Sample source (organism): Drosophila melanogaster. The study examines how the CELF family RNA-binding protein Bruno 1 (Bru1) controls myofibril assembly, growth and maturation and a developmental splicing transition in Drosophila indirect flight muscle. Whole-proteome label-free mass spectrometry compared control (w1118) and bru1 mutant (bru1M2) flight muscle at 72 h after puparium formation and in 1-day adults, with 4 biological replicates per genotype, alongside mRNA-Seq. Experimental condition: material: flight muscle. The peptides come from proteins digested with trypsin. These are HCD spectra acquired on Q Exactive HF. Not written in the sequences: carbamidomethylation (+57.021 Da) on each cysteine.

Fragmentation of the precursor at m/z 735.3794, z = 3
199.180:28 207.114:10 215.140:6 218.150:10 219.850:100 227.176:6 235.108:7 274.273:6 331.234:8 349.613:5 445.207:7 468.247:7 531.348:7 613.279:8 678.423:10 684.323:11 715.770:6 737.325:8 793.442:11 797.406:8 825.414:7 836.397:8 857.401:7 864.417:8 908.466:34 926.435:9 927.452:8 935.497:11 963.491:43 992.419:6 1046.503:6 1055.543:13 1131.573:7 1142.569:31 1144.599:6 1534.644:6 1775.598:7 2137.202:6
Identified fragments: 199.18 is a2 | 207.11 is int(SF-CO) | 218.15 is y2 | 227.18 is b2 | 235.11 is int(SF) | 331.23 is y3 | 531.35 is y5 | 678.42 is y6 | 793.44 is y7 | 825.41 is y15(2+) | 864.42 is b8 | 908.47 is y8 | 935.50 is a9 | 963.49 is b9 | 1055.54 is y9 | 1131.57 is b11-H2O | 1142.57 is y10
Proposed sequence: ILDVNHDGVVSFDDFSLLAK, confident
Mods: none; Formula: C100H154N24O32; Error: +0.1 ppm; Bond coverage: 12 of 19; Protein: Sarcoplasmic calcium-binding protein, isoform C (CBP, M9PHB8); Protein positions: 134-153